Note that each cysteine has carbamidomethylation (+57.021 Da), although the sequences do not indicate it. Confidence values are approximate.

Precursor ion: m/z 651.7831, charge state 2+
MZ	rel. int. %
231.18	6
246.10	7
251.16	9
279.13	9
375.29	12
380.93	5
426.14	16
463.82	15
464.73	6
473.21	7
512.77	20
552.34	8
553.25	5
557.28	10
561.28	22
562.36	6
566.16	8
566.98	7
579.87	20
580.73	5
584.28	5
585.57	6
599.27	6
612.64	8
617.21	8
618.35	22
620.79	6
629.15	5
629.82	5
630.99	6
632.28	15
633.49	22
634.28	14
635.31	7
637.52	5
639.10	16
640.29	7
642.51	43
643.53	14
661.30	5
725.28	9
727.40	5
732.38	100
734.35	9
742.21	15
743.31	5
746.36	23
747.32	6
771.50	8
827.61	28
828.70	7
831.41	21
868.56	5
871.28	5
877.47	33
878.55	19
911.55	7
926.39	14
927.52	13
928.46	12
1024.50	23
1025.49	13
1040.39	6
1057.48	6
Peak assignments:
* 246.10 = y2
* 251.16 = a2
* 279.13 = b2
* 375.29 = y3
* 426.14 = b3
* 512.77 = y8++
* 557.28 = b4
* 561.28 = y4
* 562.36 = y4 M+1
* 632.28 = y5
* 642.51 = parent-H2O++
* 725.28 = b6-NH3
* 742.21 = b6
* 743.31 = b6 M+1
* 746.36 = y6
* 747.32 = y6 M+1
* 877.47 = y7
* 878.55 = y7 M+1
* 1024.50 = y8
* 1025.49 = y8 M+1
* 1040.39 = b8-NH3
* 1057.48 = b8
Top hit: DYFMNAWEAR - 99%
Calculated mass: 1301.5499 Da; Mass error: +1.3 ppm; Explained intensity: 40%; From protein: ATP-dependent Clp protease proteolytic subunit (KP509_13G060200, A0A8T2TG12); Protein's organism: Ceratopteris richardii; Stretches of unproven order: D1-Y2, A9-R10

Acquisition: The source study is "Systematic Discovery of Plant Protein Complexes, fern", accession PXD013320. Species of origin: Ceratopteris richardii. Recorded for this sample: run type: fraction series; material: frond extract; extract: native extract, size exclusion chromatography. Proteolysis: trypsin. The instrument used was Orbitrap Fusion. MS2 resolution: low (0.5 m/z tolerance).